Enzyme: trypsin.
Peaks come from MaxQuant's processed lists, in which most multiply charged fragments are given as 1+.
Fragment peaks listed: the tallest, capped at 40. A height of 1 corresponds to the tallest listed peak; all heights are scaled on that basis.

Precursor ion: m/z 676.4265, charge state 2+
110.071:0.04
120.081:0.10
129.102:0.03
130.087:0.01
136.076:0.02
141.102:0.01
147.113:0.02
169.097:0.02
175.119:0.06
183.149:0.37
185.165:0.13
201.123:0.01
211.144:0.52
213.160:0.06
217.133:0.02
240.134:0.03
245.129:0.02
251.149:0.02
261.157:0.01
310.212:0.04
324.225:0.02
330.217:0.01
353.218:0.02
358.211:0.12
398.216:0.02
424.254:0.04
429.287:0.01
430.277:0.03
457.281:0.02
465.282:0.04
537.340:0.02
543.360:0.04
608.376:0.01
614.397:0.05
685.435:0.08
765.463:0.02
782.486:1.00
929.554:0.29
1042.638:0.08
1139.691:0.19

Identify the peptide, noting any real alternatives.
VLPLFPAALALAR (confident)

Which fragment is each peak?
{"Imm-F": 120.081, "internal PA-CO": 141.102, "internal PA": 169.097, "y1": 175.119, "internal LP-CO": 183.149, "a2": 185.165, "internal LP": 211.144, "b2": 213.160, "internal FP-CO": 217.133, "internal PAA": 240.134, "internal FP": 245.129, "internal LF": 261.157, "b3": 310.212, "internal LPL": 324.225, "internal PAAL": 353.218, "internal PLF": 358.211, "internal PAALA": 424.254, "y4": 430.277, "y9++": 465.282, "internal PAALAL": 537.340, "y5": 543.360, "y6": 614.397, "y7": 685.435, "y8-NH3": 765.463, "y8": 782.486, "y9": 929.554, "y10": 1042.638, "y11": 1139.691}

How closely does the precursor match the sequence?
Theory gives m/z 676.4266; the error is then -0.2 ppm.

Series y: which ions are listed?
y1, y4, y5, y6, y7, y8, y9, y10 and y11.